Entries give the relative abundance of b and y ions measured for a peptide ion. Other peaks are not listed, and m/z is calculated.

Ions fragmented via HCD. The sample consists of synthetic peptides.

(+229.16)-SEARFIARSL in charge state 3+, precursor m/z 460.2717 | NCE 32
132.102[50] [y1]
219.134[70] [y2]
280.182[20] [y5(2+)]
317.202[60] [b1]
337.195[200] [b4(2+)]
375.235[30] [y3]
431.767[10] [y7(2+)]
446.245[610] [b2]
467.285[1000] [y8(2+)]
502.790[100] [b7(2+)]
517.282[80] [b3]
531.806[20] [y9(2+)]
559.356[160] [y5]
706.425[150] [y6]

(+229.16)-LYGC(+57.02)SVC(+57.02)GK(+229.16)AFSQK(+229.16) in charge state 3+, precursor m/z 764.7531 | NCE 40
343.254[1000] [b1]
376.276[790] [y1]
504.334[260] [y2]
506.318[380] [b2]
563.339[210] [b3]
591.366[480] [y3]
612.379[140] [y7(2+)]
692.395[220] [y8(2+)]
723.370[230] [b4]
738.435[380] [y4]
741.929[90] [y9(2+)]
742.394[280] [b9(2+)]
777.912[120] [b10(2+)]
785.445[100] [y10(2+)]
809.472[420] [y5]
851.446[170] [b11(2+)]
865.460[90] [y11(2+)]
893.971[190] [y12(2+)]
894.963[140] [b12(2+)]
909.470[210] [b6]
975.503[220] [y13(2+)]
1126.522[90] [b8]
1223.751[120] [y7]
1383.782[90] [y8]

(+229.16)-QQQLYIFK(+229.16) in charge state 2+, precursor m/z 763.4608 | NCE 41
358.229[870] [b1]
376.276[690] [y1]
486.287[660] [b2]
523.344[770] [y2]
614.346[1000] [b3]
636.428[370] [y3]
727.430[770] [b4]
799.492[330] [y4]
890.493[660] [b5]
912.576[130] [y5]
1003.577[210] [b6]
1040.634[50] [y6]
1150.646[50] [b7]
1168.693[50] [y7]